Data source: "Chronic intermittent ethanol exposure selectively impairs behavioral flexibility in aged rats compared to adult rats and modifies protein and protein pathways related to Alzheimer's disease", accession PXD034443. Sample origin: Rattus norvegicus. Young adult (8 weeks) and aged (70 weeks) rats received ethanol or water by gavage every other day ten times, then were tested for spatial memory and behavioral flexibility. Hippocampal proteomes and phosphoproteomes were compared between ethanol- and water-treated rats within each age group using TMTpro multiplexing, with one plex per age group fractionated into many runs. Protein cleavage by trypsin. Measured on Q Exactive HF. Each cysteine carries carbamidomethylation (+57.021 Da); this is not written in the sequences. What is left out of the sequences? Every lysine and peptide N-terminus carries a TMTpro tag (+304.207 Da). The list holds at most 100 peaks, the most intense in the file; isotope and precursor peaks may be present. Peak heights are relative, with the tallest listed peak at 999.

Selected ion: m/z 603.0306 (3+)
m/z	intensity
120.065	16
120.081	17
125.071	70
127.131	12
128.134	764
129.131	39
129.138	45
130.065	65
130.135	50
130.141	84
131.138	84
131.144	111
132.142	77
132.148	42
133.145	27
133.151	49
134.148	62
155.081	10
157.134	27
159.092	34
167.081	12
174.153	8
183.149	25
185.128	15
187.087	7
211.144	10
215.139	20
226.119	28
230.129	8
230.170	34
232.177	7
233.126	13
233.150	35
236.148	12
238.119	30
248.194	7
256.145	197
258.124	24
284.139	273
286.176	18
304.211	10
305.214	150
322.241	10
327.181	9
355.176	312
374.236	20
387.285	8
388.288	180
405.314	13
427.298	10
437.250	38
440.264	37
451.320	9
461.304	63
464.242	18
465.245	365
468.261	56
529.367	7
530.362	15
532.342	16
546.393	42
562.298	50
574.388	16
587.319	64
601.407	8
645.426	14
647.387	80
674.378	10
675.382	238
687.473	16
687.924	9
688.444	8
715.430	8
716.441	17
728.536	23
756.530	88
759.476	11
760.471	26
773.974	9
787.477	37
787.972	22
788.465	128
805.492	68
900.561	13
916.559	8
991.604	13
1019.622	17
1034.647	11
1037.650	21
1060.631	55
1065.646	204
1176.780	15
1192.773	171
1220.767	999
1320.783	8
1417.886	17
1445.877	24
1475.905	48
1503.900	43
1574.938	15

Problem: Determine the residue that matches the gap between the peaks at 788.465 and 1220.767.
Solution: The observed gap, 432.302, agrees with the residue mass of lysine (K) with a TMTpro tag, 432.302.

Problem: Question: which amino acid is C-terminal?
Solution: Threonine, T.

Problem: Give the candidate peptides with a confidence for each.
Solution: CPLLKPWALT
Confidence in the match: very high

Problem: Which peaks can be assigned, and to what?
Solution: b5 1220.767, tag reporter 128.134, b1 465.245, internal PWA 355.176, internal PW 284.139, b3 675.382, internal PW-CO 256.145, a5 1192.773, tag ion 305.214, b4 788.465, tag reporter 131.144, internal PLLK 756.530, tag reporter 130.141, tag reporter 131.138, a3 647.387, tag reporter 132.142, y5 587.319, tag reporter 134.148, internal PWAL 468.261, tag reporter 130.135, b2 562.298, tag reporter 133.151, a7 1475.905, tag reporter 129.138, b7 1503.900, tag reporter 132.148, internal LK 546.393, tag reporter 129.131, a1 437.250, internal KPWA 787.477, y2 233.150, immonium W 159.092, tag reporter 133.145, internal AL-CO 157.134, a4 760.471, internal PL-CO 183.149, internal WA 258.124, y2-H2O 215.139, y3-H2O 286.176, internal KPW 716.441, y6 1019.622, y1 120.065, internal AL 185.128, b8 1574.938, internal KP 530.362, tag reporter 127.131, internal PL 211.144, internal WA-CO 230.129

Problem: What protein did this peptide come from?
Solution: Fructose-bisphosphate aldolase A (Aldoa, P05065), residues 290 to 299; number of other genes with the same peptide: 1.

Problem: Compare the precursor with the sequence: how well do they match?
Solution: Taking 603.0314 as the calculated m/z, the error equals -1.3 ppm.

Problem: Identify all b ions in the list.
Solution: b1, b2, b3, b4, b5, b7 and b8.